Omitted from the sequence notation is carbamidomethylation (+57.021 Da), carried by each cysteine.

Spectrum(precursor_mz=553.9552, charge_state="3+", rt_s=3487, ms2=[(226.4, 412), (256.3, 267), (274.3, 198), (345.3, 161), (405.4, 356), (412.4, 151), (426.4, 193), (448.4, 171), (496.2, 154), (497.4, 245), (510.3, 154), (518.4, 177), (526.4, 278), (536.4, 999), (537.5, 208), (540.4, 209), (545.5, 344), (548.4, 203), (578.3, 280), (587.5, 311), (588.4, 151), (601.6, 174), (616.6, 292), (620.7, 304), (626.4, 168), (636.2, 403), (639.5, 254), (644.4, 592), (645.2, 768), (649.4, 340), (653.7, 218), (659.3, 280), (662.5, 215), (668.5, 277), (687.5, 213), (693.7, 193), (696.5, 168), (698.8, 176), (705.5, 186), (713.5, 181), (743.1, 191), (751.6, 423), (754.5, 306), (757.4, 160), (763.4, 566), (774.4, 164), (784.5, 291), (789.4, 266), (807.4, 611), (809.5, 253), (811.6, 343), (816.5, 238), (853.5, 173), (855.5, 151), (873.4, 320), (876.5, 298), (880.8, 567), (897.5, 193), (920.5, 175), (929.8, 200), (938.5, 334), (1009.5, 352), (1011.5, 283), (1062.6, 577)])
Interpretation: GTDVPKWINIMTER
P(correct): 99%
Theoretical neutral mass: 1658.8450 Da
Intensity explained: 30%
Cleavages seen: 9 of 13
Protein match: Annexin (ANXA2, A0ABM5EYN8)
Taxon: Pogona vitticeps
Measured neutral mass: 1658.844 Da
Ion assignments: 536.4 y4, 644.4 y10(2+), 1062.6 y8, 763.4 y6, 751.6 y12(2+), 405.4 y3, 649.4 y5, 876.5 y7, 784.5 b7, 1011.5 b9, 497.4 b9-H2O(2+), 537.5 y4 13C, 274.3 b3, 897.5 b8

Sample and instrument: Source species: Pogona vitticeps. Tissue homogenized in RIPA buffer with protease inhibitors, trypsin digestion, nanoLC C18 60 min gradient, Orbitrap Fusion Lumos positive DDA, HCD with ion-trap MS2, label-free quantification, Mascot search. The peptides result from digestion with trypsin. Which instrument? Orbitrap Fusion Lumos. Fragment masses are of low resolution, good to about 0.5 m/z.